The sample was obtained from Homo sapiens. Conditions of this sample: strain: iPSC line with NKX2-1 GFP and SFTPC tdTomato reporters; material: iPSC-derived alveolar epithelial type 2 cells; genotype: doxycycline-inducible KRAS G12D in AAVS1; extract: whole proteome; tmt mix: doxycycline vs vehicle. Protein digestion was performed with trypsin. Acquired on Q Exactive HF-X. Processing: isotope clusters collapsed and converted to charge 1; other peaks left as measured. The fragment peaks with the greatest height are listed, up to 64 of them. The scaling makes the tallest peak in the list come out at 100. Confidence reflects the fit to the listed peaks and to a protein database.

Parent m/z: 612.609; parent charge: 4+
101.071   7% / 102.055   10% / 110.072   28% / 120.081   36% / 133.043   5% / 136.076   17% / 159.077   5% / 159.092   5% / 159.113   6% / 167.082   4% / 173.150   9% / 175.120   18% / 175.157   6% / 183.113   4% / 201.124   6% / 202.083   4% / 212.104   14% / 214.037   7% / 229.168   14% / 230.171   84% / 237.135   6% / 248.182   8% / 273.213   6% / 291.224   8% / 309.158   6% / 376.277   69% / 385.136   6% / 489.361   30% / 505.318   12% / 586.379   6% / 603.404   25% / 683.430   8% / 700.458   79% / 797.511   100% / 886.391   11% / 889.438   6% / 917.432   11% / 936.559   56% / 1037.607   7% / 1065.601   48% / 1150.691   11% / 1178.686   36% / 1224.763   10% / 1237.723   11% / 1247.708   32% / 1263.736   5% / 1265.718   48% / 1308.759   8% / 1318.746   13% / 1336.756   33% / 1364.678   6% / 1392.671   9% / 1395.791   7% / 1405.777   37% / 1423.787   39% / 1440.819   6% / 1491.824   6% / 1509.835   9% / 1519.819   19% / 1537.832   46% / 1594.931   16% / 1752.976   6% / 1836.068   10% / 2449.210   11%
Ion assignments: immonium E at 102.055; immonium F at 120.081; int. SA at 159.077; int. LS-H2O at 183.113; int. LS at 201.124; int. SN at 202.083; int. PN at 212.104; tag ion at 230.171; int. PPN at 309.158; y1 at 376.277; y2 at 489.361; y3-NH3 at 586.379; y3 at 603.404; y4-NH3 at 683.430; y4 at 700.458; y5 at 797.511; b4 at 936.559; a5 at 1037.607; b5 at 1065.601; a6 at 1150.691; b6 at 1178.686; a7 at 1237.723; b7-H2O at 1247.708; b7 at 1265.718; a8 at 1308.759; b8-H2O at 1318.746; b8 at 1336.756; a9 at 1395.791; b9-H2O at 1405.777; b9 at 1423.787; a10 at 1509.835; b10-H2O at 1519.819; b10 at 1537.832
Possible identities:
1) [TMT6plex]-SK[TMT6plex]FDELSASNLPPNLK[TMT6plex] | almost certain, 99%
Chemical formula: C102[13C]12H186N23[15N]3O32
Calculated monoisotopic mass: 2446.4040 Da
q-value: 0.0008
Protein match: Large ribosomal subunit protein mL50 (MRPL50, Q8N5N7)
Protein's organism: Homo sapiens
Order taken from the database: S1-D4